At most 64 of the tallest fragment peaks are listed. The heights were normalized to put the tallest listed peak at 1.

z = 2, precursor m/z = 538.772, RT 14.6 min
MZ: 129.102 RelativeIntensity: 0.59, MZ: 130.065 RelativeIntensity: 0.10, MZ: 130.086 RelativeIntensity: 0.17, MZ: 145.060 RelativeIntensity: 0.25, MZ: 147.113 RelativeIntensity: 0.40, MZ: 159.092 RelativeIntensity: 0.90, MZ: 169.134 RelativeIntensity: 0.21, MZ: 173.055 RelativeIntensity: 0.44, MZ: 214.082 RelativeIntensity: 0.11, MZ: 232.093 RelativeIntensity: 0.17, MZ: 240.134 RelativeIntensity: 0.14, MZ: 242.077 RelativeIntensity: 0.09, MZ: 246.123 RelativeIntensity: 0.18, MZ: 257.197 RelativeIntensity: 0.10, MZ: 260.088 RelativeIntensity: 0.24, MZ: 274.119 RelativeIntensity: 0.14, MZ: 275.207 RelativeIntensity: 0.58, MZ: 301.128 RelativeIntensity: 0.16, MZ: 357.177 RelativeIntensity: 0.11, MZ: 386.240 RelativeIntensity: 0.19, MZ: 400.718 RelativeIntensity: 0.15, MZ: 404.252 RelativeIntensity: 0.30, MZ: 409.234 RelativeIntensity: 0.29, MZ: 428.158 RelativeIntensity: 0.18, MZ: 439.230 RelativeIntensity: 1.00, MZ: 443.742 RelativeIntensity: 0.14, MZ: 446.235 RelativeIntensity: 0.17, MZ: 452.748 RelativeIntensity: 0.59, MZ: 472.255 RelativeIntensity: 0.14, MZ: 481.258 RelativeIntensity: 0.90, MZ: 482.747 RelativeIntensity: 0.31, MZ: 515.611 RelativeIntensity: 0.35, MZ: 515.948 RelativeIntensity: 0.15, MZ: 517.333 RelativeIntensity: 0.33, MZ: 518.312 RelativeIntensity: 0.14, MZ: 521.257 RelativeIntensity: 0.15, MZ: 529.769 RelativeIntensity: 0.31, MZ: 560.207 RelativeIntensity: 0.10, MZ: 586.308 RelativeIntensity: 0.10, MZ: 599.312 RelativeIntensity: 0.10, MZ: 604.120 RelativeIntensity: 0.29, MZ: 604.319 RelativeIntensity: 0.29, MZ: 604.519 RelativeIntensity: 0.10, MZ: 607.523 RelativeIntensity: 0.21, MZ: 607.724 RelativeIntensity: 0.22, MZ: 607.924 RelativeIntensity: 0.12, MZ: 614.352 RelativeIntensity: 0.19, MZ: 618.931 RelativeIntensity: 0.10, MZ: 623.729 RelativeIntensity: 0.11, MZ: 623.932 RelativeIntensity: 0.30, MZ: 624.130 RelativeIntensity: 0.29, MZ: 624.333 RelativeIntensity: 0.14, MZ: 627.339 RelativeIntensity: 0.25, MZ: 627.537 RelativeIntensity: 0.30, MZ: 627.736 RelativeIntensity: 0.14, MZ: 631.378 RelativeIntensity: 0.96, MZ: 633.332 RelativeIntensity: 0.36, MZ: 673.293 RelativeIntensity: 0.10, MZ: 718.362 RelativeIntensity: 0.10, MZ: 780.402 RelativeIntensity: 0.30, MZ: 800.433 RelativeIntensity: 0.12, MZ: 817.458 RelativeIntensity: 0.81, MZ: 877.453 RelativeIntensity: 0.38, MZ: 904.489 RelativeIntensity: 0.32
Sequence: DGSWNIEKK
Posterior probability: 0.99
Calculated mass: 1075.5298 Da
Matched intensity: 60%
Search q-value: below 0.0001
Taxon: Akkermansia muciniphila
Annotation: y1 = 147.113, y2 = 275.207, y3 = 404.252, y4 = 517.333, y5 = 631.378, y6 = 817.458, y6(2+) = 409.234, y7 = 904.489, y7(2+) = 452.748, y8(2+) = 481.258, b2 = 173.055, b3 = 260.088, b5 = 560.207, b6 = 673.293, y1-18 = 129.102, y1-17 = 130.086, y2-18 = 257.197, y3-18 = 386.240, y5-17 = 614.352, y6-17 = 800.433, y6-17(2+) = 400.718, y7-18(2+) = 443.742, y8-18(2+) = 472.255, b3-18 = 242.077, b4-18 = 428.158, a2 = 145.060, a3 = 232.093, precursor-18(2+) = 529.769, internal-SW-28 = 246.123, internal-SW = 274.119, internal-WN = 301.128, internal-NIE = 357.177, immonium W = 159.092

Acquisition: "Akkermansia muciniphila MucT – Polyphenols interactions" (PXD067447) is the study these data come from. The sample was prepared from Akkermansia muciniphila ATCC BAA-835. The sample: strain: MucT (ATCC BAA-835); material: cells; medium: basal medium; treatment: vehicle control; time: 12 h. The enzyme used for digestion was trypsin. The mass spectrometer used was Orbitrap Exploris 480, with HCD as the fragmentation method.